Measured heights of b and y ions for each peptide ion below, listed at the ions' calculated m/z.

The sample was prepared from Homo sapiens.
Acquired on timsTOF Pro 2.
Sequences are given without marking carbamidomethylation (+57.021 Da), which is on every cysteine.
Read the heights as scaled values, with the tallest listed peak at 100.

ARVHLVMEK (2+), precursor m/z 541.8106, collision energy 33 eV
[
(464.273 36) = b4+
(506.264 13) = y4+
(577.357 18) = b5+
(619.348 100) = y5+
(756.407 52) = y6+
(855.476 28) = y7+
(936.508 39) = b8+
]

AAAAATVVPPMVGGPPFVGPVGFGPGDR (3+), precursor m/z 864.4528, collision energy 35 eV
[
(285.156 35) = b4+
(356.193 25) = b5+
(444.220 35) = y4+
(457.241 23) = b6+
(501.242 34) = y5+
(529.275 37) = y11++
(556.309 28) = b7+
(651.336 52) = y13++
(655.377 100) = b8+
(699.862 92) = y14++
(705.331 23) = y7+
(728.373 35) = y15++
(756.883 34) = y16++
(804.400 21) = y8+
(849.483 34) = b10+
(871.938 38) = y18++
(901.453 20) = y9+
(920.464 11) = y19++
(958.474 34) = y10+
(968.991 56) = y20++
(980.523 12) = b11+
(1018.525 27) = y21++
(1057.542 26) = y11+
(1118.583 21) = y23++
(1136.613 34) = b13+
(1193.635 26) = b14+
(1398.716 24) = y14+
(1611.828 15) = y17+
]

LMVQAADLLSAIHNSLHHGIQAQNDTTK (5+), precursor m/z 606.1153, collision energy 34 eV
[
(248.160 100) = y2+
(344.200 41) = b3+
(472.259 38) = b4+
(543.296 45) = b5+
(606.802 73) = y11++
(706.337 20) = y6+
(729.360 39) = b7+
(739.395 37) = b14++
(777.374 49) = y7+
(832.411 22) = y15++
(900.940 57) = y16++
(905.432 47) = y8+
(1036.517 66) = y19++
(1075.538 21) = y10+
(1212.597 35) = y11+
]

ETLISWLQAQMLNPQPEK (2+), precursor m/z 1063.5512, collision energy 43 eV
[
(276.155 83) = y2+
(598.320 100) = y5+
(730.377 44) = b6+
(956.487 39) = y8+
(971.520 71) = b8+
(1155.583 52) = y10+
(1396.725 48) = y12+
(1528.783 32) = b13+
]

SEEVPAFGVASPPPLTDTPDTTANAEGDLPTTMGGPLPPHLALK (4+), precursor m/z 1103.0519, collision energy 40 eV
[
(346.124 89) = b3+
(445.193 48) = b4+
(542.246 30) = b5+
(550.335 80) = y11++
(613.283 82) = b6+
(760.351 41) = b7+
(817.373 60) = b8+
(916.441 30) = b9+
(972.517 25) = y19++
(987.478 29) = b10+
(1042.641 45) = y10+
(1074.510 46) = b11+
(1099.662 72) = y11+
(1100.575 76) = y22++
(1151.099 78) = y23++
(1268.616 30) = b13+
(1307.663 78) = y26++
(1466.224 100) = y29++
(1522.766 43) = y30++
(1668.345 51) = y33++
]

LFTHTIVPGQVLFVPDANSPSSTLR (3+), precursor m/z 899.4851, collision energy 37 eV
[
(261.160 6) = b2+
(547.803 63) = b10++
(572.783 65) = y11++
(597.338 100) = b11++
(622.318 28) = y12++
(653.880 96) = b12++
(660.367 37) = y6+
(713.398 43) = b6+
(727.414 90) = b13++
(747.400 50) = y7+
(752.394 28) = y14++
(776.948 46) = b14++
(801.928 72) = y15++
(812.466 94) = b7+
(861.442 37) = y8+
(894.468 53) = y17++
(918.506 18) = b17++
(942.994 39) = y18++
(966.541 46) = b9+
(1047.506 28) = y10+
(1094.599 24) = b10+
(1144.559 41) = y11+
(1193.668 19) = b11+
(1243.628 34) = y12+
(1306.752 32) = b12+
(1390.696 23) = y13+
(1453.820 21) = b13+
(1552.889 31) = b14+
(1602.849 6) = y15+
]

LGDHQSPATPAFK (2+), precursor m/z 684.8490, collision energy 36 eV
[
(294.181 80) = y2+
(462.271 67) = y4+
(551.257 64) = b5+
(563.319 49) = y5+
(638.289 51) = b6+
(731.409 100) = y7+
(806.379 46) = b8+
(818.441 37) = y8+
(907.427 77) = b9+
(946.499 60) = y9+
(1075.517 40) = b11+
]

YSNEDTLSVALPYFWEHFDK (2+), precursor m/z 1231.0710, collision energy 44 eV
[
(546.267 95) = y4+
(675.310 81) = y5+
(710.263 58) = b6+
(910.379 56) = b8+
(1009.447 100) = b9+
(1193.568 58) = b11+
(1268.573 66) = y9+
(1452.695 45) = y11+
(1638.795 56) = y13+
]